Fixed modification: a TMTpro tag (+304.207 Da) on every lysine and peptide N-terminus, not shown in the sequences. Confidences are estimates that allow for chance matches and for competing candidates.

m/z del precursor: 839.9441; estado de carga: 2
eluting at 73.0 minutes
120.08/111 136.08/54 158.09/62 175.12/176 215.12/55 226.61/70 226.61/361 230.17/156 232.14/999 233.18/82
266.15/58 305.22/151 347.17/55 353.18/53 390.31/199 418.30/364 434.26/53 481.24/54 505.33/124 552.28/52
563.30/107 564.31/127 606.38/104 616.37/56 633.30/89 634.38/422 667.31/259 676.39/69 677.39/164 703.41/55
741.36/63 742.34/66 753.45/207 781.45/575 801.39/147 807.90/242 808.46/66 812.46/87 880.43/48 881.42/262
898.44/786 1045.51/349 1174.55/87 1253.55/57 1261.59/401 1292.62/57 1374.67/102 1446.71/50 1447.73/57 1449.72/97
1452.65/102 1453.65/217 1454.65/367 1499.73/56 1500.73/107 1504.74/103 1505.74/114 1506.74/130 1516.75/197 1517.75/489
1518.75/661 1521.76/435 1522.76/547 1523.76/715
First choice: LSEFPPASQADGR, 99%
Mods: only the fixed ones
Matched intensity: 47%
Observed mass: 1677.874 Da
Order not fixed by the main ion series: P6-A7, S8-A10
Fragment annotation:
- immonium F, 120.08
- y1-17, 158.09
- y1, 175.12
- y2-17, 215.12
- y2, 232.14
- int. PPA, 266.15
- whole tag, 305.22
- y3, 347.17
- int. PPAS, 353.18
- a1, 390.31
- b1, 418.30
- int. PPASQ, 481.24
- b2, 505.33
- int. PPASQA, 552.28
- a3, 606.38
- b3-18, 616.37
- y6, 633.30
- b3, 634.38
- a4, 753.45
- b4, 781.45
- y8, 801.39
- y9-18, 880.43
- y9-17, 881.42
- y9, 898.44
- y10, 1045.51
- y11, 1174.55
- y12, 1261.59

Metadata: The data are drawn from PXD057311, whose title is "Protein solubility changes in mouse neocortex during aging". The specimen is from Mus musculus. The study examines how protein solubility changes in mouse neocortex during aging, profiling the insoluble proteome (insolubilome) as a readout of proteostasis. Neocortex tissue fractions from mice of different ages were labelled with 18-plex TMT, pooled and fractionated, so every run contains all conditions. Sample conditions: run type: fraction series; material: neocortex; fraction: basic pH fraction 64. Proteins were subjected to digestion with trypsin. Spectra were acquired by HCD fragmentation; the instrument was Orbitrap Exploris 480.